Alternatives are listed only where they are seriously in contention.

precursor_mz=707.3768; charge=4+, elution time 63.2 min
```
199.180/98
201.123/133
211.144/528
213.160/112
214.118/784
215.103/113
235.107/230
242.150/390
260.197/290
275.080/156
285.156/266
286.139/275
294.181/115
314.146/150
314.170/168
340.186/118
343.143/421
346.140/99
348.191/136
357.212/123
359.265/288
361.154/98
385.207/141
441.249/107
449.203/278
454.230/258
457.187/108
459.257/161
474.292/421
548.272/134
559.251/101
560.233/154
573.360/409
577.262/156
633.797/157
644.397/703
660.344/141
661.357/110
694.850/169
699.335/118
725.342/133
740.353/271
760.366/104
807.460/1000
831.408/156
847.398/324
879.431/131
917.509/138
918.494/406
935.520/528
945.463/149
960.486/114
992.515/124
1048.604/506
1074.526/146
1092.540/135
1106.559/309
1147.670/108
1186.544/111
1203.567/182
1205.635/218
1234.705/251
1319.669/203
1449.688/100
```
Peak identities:
internal-LS	201.12
internal-VI	213.16
b(2)+	214.12
internal-VD	215.10
internal-YA	235.11
internal-LQ	242.15
y(2)+	260.20
internal-NC(cam)	275.08
b(3)+	285.16
internal-AVD	286.14
internal-ANQ	314.15
internal-VDV	314.17
internal-C(cam)LS-H2O	343.14
y(3)+	359.27
internal-C(cam)LS	361.15
internal-AVDV	385.21
internal-YAVD	449.20
y(8)-H2O++	459.26
y(4)+	474.29
y(5)+	573.36
y(6)+	644.40
b(12)++	660.34
b(13)++	740.35
y(7)+	807.46
b(15)-H2O++	831.41
y(8)-H2O+	917.51
y(8)-NH3+	918.49
y(8)+	935.52
b(9)-NH3+	960.49
y(9)+	1048.60
b(10)-H2O+	1074.53
b(10)+	1092.54
y(10)+	1147.67
b(11)+	1205.64
y(11)+	1234.71
b(12)+	1319.67
Top candidate: NVANQVIHTDLNC(cam)LSVLQYAVDVLK
Match confidence: secure, 99%
Mods: carbamidomethylation on C13 | Chemical formula: C124H204N34O39S | Monoisotopic mass: 2825.4746 Da | Share of listed intensity explained: 70% | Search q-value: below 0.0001 | Observed mass: 2825.478 Da | Residues whose order the peaks leave open: N1-V2, N4-D10, L24-K25

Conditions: The sample was taken from Aliivibrio salmonicida LFI1238. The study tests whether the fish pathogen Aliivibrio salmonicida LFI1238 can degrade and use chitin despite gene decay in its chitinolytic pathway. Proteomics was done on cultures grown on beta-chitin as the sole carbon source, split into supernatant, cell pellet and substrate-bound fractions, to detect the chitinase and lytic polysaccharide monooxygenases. Experimental condition: strain: LFI1238; medium: minimal medium with 1% beta-chitin as sole carbon source; time: mid-exponential phase. The protease used was trypsin. The spectra come from Q Exactive, and fragmentation was by HCD.